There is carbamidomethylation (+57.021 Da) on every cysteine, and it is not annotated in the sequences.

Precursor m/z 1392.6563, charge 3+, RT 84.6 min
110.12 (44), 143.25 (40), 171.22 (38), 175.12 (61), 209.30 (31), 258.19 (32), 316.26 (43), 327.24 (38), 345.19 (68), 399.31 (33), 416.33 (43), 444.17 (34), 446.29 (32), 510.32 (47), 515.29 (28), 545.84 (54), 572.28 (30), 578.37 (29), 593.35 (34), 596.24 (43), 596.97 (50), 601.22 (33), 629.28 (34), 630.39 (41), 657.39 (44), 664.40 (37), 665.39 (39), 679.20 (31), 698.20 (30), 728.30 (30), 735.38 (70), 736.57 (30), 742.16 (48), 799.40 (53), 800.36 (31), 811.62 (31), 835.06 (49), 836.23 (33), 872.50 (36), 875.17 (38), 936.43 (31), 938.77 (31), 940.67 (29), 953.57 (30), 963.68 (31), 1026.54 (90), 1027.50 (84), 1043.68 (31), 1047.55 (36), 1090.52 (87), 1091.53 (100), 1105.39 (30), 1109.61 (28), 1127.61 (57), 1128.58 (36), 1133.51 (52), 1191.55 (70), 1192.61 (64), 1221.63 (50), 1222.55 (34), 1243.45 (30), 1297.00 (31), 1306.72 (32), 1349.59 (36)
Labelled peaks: 110.12: Imm-H, 171.22: b2, 175.12: y1, 258.19: b3, 444.17: b5, 510.32: y4, 515.29: b6, 572.28: b7, 629.28: b8, 657.39: y5, 728.30: y6, 799.40: y7, 800.36: y7 isotope, 875.17: b18²⁺, 936.43: y8, 953.57: b11-H2O, 1047.55: b21²⁺, 1090.52: y10, 1133.51: b23²⁺, 1191.55: y11, 1192.61: y11 isotope, 1221.63: b13, 1222.55: b13 isotope, 1306.72: y12
Potential peptides:
- VASGEAGGITQHIGAYHVETDNGMITFLDTPGHAAFTSM(ox)R (0.99)
Error: -0.1 ppm; Matched intensity: 38%; Backbone bonds with an ion: 19 of 39; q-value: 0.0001; Neutral mass: 4174.947 Da; Residues the ladder does not order: V1-A2, G4-E5, I9-I13, G14-V18, E19-D21, N22-G23, M24-L28, P31-G32, T37-M39

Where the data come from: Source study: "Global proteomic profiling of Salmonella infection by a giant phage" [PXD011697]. Sampled organism(s): Salmonella phage SPN3US. Experimental condition: material: cells; medium: M9CA medium with glucose. Enzymatic digestion was performed using trypsin. Mass spectrometer used: Orbitrap Fusion Lumos. Fragment tolerance: 0.5 m/z.